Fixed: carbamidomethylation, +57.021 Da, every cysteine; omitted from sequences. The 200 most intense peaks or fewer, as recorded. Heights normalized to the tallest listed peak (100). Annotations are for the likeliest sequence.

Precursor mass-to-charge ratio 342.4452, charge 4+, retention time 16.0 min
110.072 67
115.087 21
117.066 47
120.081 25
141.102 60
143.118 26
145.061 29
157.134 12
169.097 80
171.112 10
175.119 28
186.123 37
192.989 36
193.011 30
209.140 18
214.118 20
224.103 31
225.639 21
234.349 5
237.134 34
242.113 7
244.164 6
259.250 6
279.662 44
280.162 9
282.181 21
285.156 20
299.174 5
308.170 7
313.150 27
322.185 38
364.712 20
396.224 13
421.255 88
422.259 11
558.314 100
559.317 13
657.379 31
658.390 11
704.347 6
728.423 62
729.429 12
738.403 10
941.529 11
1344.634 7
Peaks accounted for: 175.119 is y1+ | 322.185 is y2+ | 421.255 is y3+ | 558.314 is y4+ | 279.662 is y4++ | 657.379 is y5+ | 728.423 is y6+ | 364.712 is y6++ | 941.529 is y8+ | 145.061 is b2+ | 242.113 is b3+ | 313.150 is b4+ | 224.103 is b3-H2O+ | 117.066 is a2+ | 214.118 is a3+ | 285.156 is a4+ | 141.102 is int(PA-CO) | 143.118 is int(VA-CO) | 169.097 is int(PA) | 171.112 is int(VA) | 209.140 is int(VH-CO) | 237.134 is int(VH) | 282.181 is int(PAI) | 299.174 is int(AIN) | 308.170 is int(AVH) | 396.224 is int(PAIN) | 110.072 is imm H | 120.081 is imm F | 280.162 is y4++ M+1 | 422.259 is y3+ M+1 | 559.317 is y4+ M+1 | 729.429 is y6+ M+1
Suggested sequence: GSPAINVAVHVFR (99%)
Formula: C62H99N19O16
Mass error: -0.0 ppm
Cleavages seen: 10 of 12
Observed mass: 1365.752 Da
Order not fixed by the main ion series: G1-S2, N6-V7

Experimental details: The biological material was derived from Homo sapiens. Experimental condition: material: serum. The digestion used trypsin. Frag. method: HCD.